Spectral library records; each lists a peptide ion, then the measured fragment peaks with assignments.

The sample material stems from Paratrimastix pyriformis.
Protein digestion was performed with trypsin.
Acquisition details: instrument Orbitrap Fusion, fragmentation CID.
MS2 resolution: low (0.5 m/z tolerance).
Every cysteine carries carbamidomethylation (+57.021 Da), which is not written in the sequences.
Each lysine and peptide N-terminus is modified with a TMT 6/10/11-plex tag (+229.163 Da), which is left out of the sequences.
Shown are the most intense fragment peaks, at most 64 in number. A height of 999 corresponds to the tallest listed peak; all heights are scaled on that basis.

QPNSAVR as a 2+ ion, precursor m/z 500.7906
158.1 39 y1-NH3
173.1 47
175.1 234 y1
176.3 19
186.2 25
212.2 13
230.2 169
247.3 48
257.3 65 y2-NH3
319.8 113
328.6 92
330.3 272 a1
341.6 23
345.3 13
346.2 36
355.3 75
357.4 17
358.3 662 b1
359.2 42 b1+i
384.4 13
414.0 15
432.4 35
465.4 15
468.8 16
469.5 38
470.6 17
472.4 19
476.5 13
478.7 17
479.8 51
483.0 64
485.8 40
492.1 506 parent-H2O^2
493.2 14
494.8 25
529.2 18
546.3 20 y5
569.3 50 b3
625.4 17
626.4 38 y6-NH3
628.3 13
638.4 49 b4-H2O
643.4 999 y6
644.4 84 y6+i
656.3 96 b4
657.4 13 b4+i
699.4 25 a5
709.4 28 b5-H2O
710.3 27
727.5 461 b5
754.3 19
771.4 94
798.5 59 a6
799.4 13
809.3 20
825.6 21
826.5 419 b6
827.7 42 b6+i
828.4 28
842.4 82
843.4 87
844.3 59
845.4 257
846.6 311
Posterior probability: 99%

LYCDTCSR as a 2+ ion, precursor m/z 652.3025
229.7 10
230.3 103
245.2 17
262.2 20
315.3 56 a1
343.3 122 b1
405.2 22 y3-NH3
422.2 16 y3
432.2 18
432.9 12
441.5 21
467.2 13
478.3 17
479.2 23
505.1 25 y4-H2O
506.2 111 y4-NH3 or b2
519.8 12
522.6 18
523.2 898 y4
524.2 61 y4+i
575.5 15
597.9 12
606.7 90
620.3 40 y5-H2O
621.4 16
630.3 87
631.2 52
634.5 16
637.3 11
638.3 54
643.4 195 parent-H2O^2
666.4 38 b3
684.2 22
690.3 12
709.4 15
780.2 11
781.4 999 b4
798.3 79 y6
838.5 18
864.3 19
882.4 89 b5
951.4 14
961.5 246 y7
1014.5 17
1024.5 13
1042.5 73 b6
1074.5 62
1111.5 16
1128.5 10
1129.5 46 b7
1131.5 22
1145.5 61
1146.6 60
1147.6 42
1148.5 158
1149.5 147
1150.6 22
Posterior probability: 99%